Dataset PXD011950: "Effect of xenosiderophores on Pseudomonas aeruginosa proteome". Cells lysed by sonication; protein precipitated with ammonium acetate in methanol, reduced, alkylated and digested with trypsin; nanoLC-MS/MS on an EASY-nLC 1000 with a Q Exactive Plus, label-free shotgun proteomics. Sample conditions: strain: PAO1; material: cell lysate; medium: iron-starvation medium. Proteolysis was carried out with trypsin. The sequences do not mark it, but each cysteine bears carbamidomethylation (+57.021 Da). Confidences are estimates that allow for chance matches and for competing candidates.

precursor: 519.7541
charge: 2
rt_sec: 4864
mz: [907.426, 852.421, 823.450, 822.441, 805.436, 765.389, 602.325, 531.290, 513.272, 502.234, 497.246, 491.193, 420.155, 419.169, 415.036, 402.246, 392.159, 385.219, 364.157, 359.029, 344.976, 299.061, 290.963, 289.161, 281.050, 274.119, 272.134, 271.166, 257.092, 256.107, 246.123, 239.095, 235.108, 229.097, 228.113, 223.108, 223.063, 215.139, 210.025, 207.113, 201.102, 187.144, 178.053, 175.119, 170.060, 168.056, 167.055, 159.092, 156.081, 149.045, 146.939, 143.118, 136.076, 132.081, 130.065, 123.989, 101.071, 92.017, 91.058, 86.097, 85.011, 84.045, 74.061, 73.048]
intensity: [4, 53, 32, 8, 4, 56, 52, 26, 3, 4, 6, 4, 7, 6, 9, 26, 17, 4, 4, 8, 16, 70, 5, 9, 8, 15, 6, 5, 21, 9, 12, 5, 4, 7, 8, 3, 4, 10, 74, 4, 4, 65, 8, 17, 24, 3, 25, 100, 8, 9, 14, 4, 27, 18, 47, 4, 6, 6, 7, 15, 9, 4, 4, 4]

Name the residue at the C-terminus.
Arginine, written R.

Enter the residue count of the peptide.
Number of residues: 8.

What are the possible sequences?
WSYAELNR
Certainty: high, 99%

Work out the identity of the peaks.
- Imm-E-18, 84.045
- Imm-L/I, 86.097
- Imm-Y, 136.076
- Imm-W, 159.092
- y1, 175.119
- int(YA-28), 207.113
- int(YA), 235.108
- a2, 246.123
- b2-18, 256.107
- y2-17, 272.134
- b2, 274.119
- y2, 289.161
- y3-17, 385.219
- y3, 402.246
- b3-18, 419.169
- y4, 531.290
- y5, 602.325
- y6, 765.389
- y7, 852.421

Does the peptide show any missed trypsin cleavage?
None.

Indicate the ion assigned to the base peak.
The annotation at m/z 159.092 is Imm-W, which stands for the immonium ion of tryptophan.

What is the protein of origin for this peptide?
PvdL (pvdL, Q9I157), residues 3739 to 3746.